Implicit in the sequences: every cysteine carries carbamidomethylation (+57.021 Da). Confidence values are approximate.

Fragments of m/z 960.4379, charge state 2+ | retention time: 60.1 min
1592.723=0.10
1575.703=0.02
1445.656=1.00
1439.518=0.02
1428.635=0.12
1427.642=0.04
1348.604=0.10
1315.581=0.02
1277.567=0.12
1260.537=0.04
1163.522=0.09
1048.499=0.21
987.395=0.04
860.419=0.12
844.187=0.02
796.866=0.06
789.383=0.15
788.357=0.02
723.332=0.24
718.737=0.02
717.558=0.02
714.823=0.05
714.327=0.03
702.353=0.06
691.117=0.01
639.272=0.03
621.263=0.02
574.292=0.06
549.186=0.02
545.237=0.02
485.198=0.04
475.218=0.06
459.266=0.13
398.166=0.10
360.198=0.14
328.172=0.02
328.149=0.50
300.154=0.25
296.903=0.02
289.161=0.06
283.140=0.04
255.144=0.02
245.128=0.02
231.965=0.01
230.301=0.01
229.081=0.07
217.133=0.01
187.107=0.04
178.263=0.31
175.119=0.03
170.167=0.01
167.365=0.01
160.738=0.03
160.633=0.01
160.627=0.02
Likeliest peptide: [+42.0106]-ADVFPANDSTASQDVANR
Match confidence: secure, 99%
Mods: acetylation on the N-terminus
Formula: C79H122N24O32
Mass error: -2.3 ppm
Neutral mass: 1918.861 Da
Marked peaks: 175.119: y1; 217.133: internal FP-28; 229.081: b2; 245.128: internal FP; 283.140: internal PAN; 289.161: y2; 300.154: a3; 328.149: b3; 360.198: y3; 398.166: internal PAND; 459.266: y4; 475.218: b4; 485.198: internal PANDS; 574.292: y5; 702.353: y6; 714.327: y14-18(2+); 714.823: y14-17(2+); 723.332: y14(2+); 788.357: y15-17(2+); 789.383: y7; 796.866: y15(2+); 860.419: y8; 1048.499: y10; 1163.522: y11; 1260.537: y12-17; 1277.567: y12; 1348.604: y13; 1427.642: y14-18; 1428.635: y14-17; 1445.656: y14; 1575.703: y15-17; 1592.723: y15

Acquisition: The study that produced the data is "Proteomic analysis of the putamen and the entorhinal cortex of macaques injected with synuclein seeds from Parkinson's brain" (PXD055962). Experimental condition: organism: Papio (baboon). Peptides were produced with trypsin as the protease. Tandem mass spectra were obtained on Orbitrap Fusion Lumos by means of HCD fragmentation.